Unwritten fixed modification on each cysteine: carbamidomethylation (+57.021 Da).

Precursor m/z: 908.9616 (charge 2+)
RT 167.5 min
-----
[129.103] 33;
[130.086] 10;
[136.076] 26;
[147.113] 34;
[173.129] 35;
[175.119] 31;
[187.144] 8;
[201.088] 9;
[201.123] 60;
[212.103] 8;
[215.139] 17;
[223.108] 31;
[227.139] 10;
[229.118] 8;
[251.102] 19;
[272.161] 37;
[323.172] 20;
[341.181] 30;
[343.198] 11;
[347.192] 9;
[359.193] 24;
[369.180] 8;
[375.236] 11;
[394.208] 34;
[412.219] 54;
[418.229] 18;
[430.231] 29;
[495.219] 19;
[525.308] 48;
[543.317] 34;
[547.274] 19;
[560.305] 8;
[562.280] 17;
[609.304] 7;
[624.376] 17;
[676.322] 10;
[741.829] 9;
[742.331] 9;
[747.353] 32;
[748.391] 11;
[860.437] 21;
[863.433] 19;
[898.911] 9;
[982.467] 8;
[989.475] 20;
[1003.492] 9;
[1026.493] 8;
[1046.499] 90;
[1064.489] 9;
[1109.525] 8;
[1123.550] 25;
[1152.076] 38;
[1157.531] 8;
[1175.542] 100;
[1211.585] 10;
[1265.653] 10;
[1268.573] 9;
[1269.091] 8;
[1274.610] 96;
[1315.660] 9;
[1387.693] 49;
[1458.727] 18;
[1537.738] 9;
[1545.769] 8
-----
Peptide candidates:
- SLASALVEGEIAEEAAEK [0.99]
Formula: C77H129N19O31 | Precursor error: -0.8 ppm | Intensity explained: 67% | Bond coverage: 15 of 17 | From protein: Caveolae-associated protein 2 (CAVIN2, O95810) | Residues: 341-358 | Protein's organism: Homo sapiens
Fragment matches:
y11 1175.542
y12 1274.610
y10 1046.499
b2 201.123
b5-18 412.219
y13 1387.693
b6-18 525.308
b3 272.161
a2 173.129
y1 147.113
b6 543.317
y1-18 129.103
y7 747.353
b4-18 341.181
b5 430.231
b4 359.193
y8 860.437
y9 989.475
y5 547.274
y4 418.229
y14 1458.727
b7-18 624.376
int LASA 343.198
y6 676.322
y1-17 130.086
int AE 201.088
y3 347.192
y11-18 1157.531
int VE 229.118
y15 1545.769

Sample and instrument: The sample was taken from Homo sapiens. Conditions of this sample: material: peripheral blood mononuclear cell nuclear extract; treatment: none (nuclear proteome); extract: nuclear extract, FASP digest; method: label-free, SAX fractionation; fraction: SAX pH 3. The technique used to fragment the peptides was HCD.